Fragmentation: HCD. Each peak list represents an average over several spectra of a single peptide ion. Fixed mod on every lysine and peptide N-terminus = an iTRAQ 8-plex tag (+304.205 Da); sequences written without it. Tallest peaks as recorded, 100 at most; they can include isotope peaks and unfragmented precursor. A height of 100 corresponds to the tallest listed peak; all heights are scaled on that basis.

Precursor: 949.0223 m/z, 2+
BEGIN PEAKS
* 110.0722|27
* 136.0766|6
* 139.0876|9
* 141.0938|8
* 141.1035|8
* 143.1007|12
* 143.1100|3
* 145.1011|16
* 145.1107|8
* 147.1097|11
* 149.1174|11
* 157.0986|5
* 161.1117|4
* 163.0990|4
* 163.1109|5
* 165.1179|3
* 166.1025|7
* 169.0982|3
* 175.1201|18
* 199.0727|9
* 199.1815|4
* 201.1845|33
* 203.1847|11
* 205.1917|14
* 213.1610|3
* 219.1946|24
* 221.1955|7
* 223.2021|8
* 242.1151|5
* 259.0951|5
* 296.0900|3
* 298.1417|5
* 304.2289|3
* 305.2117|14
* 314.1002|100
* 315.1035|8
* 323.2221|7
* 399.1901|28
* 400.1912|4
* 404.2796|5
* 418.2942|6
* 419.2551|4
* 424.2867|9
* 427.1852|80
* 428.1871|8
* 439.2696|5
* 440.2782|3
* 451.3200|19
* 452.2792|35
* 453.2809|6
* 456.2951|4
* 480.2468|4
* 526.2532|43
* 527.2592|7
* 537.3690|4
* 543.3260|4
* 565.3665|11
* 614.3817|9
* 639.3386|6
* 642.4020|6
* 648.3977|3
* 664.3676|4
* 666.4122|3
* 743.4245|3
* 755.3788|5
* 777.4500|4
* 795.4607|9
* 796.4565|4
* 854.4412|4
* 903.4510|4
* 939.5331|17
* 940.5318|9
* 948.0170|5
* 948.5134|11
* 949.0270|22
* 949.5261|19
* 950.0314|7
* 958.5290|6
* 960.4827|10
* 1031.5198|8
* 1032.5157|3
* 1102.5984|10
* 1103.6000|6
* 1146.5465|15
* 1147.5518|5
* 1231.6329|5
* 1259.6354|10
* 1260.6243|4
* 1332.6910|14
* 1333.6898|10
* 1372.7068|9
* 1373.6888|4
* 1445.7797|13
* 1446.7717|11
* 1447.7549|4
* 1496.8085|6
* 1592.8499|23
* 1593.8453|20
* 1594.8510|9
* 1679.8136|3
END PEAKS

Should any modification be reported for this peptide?
None.

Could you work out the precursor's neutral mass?
The m/z less the proton mass (1.00728), all multiplied by 2, is 1896.030 Da.

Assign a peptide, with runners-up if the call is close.
FITEYPAEVSPLAR (0.99)

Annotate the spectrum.
136.0766 imm. Y; 175.1201 y1; 305.2117 tag ion; 424.2867 a1; 439.2696 y4-NH3; 452.2792 b1; 453.2809 b1 isotope; 456.2951 y4; 537.3690 a2; 543.3260 y5; 565.3665 b2; 642.4020 y6; 648.3977 b3-H2O; 666.4122 b3; 777.4500 b4-H2O; 795.4607 b4; 796.4565 b4 isotope; 939.5331 y9; 940.5318 y9 isotope; 949.0270 parent^2; 949.5261 parent^2 isotope; 950.0314 parent^2 2nd isotope; 958.5290 b5; 1102.5984 y10; 1103.6000 y10 isotope; 1231.6329 y11; 1332.6910 y12; 1333.6898 y12 isotope; 1445.7797 y13; 1446.7717 y13 isotope; 1447.7549 y13 2nd isotope